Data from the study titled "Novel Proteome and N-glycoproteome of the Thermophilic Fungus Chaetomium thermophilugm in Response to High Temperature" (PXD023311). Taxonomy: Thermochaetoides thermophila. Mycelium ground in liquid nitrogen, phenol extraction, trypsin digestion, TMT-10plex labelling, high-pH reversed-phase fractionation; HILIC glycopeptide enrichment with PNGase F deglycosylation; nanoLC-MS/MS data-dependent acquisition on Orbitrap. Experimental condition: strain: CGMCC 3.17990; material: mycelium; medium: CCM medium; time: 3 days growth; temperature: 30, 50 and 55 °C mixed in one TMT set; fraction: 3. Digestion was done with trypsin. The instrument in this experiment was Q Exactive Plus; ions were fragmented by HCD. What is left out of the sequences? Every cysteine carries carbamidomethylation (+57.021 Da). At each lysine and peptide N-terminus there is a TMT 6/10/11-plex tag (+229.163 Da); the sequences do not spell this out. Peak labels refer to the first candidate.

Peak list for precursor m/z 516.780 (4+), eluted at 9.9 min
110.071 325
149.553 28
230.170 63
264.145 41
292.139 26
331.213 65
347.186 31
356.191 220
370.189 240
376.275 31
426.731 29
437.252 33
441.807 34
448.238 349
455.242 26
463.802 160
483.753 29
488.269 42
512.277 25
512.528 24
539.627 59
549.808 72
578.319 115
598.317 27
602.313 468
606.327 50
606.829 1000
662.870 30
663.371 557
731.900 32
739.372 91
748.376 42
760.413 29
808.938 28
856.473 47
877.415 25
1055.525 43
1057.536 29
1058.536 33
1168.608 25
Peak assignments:
y1+ +K: 376.275
y3++ +RE: 331.213
y5++ +PD: 437.252
y7++ +PQ: 549.808
y8++ +G: 578.319
y9++ +G: 606.829
y10++ +L: 663.371
y11++ +H: 731.900
y11+++: 488.269
y12++ +G: 760.413
y13++ +P: 808.938
y13+++: 539.627
b1+ +W(+31.99): 448.238
b3+ +PG: 602.313
b4+ +H: 739.372
b4++: 370.189
b5++ +L: 426.731
b6++ +G: 455.242
b7++ +G: 483.753
y5-NH3+: 856.473
y9-NH3++: 598.317
p-H2O++++: 512.277
p-NH3++++: 512.528
internal PGH: 292.139
imm H: 110.071
intact tag: 230.170
Peptide matches:
* W(+31.99)PGHLGGPQPDREK (0.90)
PTMs: dioxidation on W1
Molecular formula: C86[13C]8H144N24[15N]2O26
Intensity explained: 83%
Backbone bonds with an ion: 10 of 13
Protein match: D-isomer specific 2-hydroxyacid dehydrogenase NAD-binding domain-containing protein (CTHT_0064520, G0SEP8)
Protein positions: 127-140
Species: Chaetomium thermophilum
Observed mass: 2063.091 Da
Residues the ladder does not order: P8-Q9, P10-D11, R12-E13